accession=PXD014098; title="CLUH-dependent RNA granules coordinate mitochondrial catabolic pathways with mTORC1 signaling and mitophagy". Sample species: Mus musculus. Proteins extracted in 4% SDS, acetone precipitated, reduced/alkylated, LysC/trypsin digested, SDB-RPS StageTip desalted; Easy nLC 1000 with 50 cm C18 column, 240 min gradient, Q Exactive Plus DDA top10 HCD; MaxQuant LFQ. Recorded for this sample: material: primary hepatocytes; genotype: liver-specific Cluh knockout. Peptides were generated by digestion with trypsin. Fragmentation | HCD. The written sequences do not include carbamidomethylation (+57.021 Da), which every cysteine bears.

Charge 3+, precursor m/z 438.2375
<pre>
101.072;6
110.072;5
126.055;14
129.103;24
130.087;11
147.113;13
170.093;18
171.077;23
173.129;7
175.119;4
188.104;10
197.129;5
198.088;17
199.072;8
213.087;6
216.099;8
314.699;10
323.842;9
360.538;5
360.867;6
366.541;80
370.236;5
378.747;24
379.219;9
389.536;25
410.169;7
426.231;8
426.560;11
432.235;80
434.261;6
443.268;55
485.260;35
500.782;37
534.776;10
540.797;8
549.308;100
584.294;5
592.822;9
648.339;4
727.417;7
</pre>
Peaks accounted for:
- y1, 147.113
- y6^2, 378.747
- y7^2, 443.268
- y8^2, 500.782
- y9^2, 549.308
- y9^3, 366.541
- y10^2, 592.822
- b2, 216.099
- y1-H2O, 129.103
- y1-NH3, 130.087
- y6-NH3^2, 370.236
- y7-H2O^2, 434.261
- y9-NH3^2, 540.797
- b2-H2O, 198.088
- b2-NH3, 199.072
- b4-H2O, 410.169
- a1, 101.072
- a2, 188.104
- parent-H2O^3, 432.235
- int(PD), 213.087
Suggested sequence: QSPDEPLRSRK (99%)
Modifications: none
Mass error: +0.9 ppm
Explained intensity: 70%
Bonds covered: 6 of 10
Source protein: TAR DNA-binding protein 43 (Tardbp, Q921F2)
Protein positions: 182-192
Taxon: Mus musculus
Neutral mass: 1311.691 Da
Order not fixed by the main ion series: P6-R10